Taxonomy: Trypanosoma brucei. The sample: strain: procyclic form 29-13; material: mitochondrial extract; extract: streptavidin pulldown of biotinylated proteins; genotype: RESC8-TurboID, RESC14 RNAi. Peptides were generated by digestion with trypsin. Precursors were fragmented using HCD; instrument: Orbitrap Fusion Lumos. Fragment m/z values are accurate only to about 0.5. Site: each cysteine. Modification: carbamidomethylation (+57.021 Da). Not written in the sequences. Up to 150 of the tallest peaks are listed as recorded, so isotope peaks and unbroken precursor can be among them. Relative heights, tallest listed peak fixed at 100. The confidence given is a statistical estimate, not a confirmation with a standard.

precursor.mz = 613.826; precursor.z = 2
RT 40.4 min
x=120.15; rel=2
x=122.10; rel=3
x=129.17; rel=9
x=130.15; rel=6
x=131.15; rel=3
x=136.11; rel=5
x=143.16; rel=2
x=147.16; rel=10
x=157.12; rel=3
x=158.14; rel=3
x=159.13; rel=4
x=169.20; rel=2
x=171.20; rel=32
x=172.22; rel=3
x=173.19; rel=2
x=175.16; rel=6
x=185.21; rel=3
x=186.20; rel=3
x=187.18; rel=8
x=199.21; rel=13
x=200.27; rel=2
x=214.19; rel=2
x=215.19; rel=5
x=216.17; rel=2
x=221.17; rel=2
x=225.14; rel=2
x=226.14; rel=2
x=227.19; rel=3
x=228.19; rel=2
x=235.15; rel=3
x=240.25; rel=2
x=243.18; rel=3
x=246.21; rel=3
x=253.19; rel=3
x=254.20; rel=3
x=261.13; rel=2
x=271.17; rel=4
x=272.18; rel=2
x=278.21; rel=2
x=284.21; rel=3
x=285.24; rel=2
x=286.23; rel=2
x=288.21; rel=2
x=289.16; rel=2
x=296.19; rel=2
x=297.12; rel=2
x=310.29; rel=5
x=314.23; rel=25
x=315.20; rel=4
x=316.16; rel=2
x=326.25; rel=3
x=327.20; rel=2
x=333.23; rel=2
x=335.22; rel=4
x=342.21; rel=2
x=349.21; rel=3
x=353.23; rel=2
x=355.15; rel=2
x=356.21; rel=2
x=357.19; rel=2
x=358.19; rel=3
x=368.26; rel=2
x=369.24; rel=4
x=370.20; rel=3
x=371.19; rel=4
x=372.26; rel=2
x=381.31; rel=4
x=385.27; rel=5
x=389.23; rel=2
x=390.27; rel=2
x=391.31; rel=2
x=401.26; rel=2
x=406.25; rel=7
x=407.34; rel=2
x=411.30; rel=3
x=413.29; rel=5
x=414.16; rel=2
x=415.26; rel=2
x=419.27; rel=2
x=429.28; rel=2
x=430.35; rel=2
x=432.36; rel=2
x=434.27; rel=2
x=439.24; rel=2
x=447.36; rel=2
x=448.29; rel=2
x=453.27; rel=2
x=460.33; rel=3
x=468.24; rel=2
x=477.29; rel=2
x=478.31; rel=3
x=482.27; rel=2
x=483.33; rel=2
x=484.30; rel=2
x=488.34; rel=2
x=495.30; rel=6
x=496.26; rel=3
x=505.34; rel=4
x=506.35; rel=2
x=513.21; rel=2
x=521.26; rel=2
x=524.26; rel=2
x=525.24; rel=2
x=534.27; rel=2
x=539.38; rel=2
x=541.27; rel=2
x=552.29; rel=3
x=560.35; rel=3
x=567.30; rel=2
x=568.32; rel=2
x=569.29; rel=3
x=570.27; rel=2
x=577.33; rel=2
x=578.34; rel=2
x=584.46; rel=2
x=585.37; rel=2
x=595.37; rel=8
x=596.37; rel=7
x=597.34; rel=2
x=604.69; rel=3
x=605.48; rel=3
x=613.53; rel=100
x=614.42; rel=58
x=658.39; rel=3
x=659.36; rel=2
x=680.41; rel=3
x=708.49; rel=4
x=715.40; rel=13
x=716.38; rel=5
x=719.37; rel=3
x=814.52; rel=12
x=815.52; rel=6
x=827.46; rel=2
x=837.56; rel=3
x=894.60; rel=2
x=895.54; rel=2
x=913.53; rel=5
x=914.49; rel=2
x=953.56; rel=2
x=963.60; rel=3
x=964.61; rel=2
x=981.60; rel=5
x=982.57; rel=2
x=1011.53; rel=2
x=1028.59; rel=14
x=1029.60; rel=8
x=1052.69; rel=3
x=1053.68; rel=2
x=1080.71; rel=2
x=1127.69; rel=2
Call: VVDVVGYNAYK, 99%
Calculated monoisotopic mass: 1225.6343 Da
Matched intensity: 30%
Cleavages seen: 10 of 10
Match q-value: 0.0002
Observed mass: 1225.637 Da
Peak annotations: 129.17 y1-H2O, 136.11 Imm-Y, 147.16 y1, 171.20 a2, 199.21 b2, 296.19 b3-H2O, 310.29 y2, 314.23 b3, 358.19 y6++, 381.31 y3, 385.27 a4, 413.29 b4, 414.16 b4 13C, 477.29 y4-H2O, 478.31 y4-NH3, 495.30 y4, 569.29 b6, 658.39 y5, 715.40 y6, 716.38 y6 13C, 814.52 y7, 815.52 y7 13C, 913.53 y8, 914.49 y8 13C, 1011.53 y9-NH3, 1028.59 y9, 1029.60 y9 13C, 1127.69 y10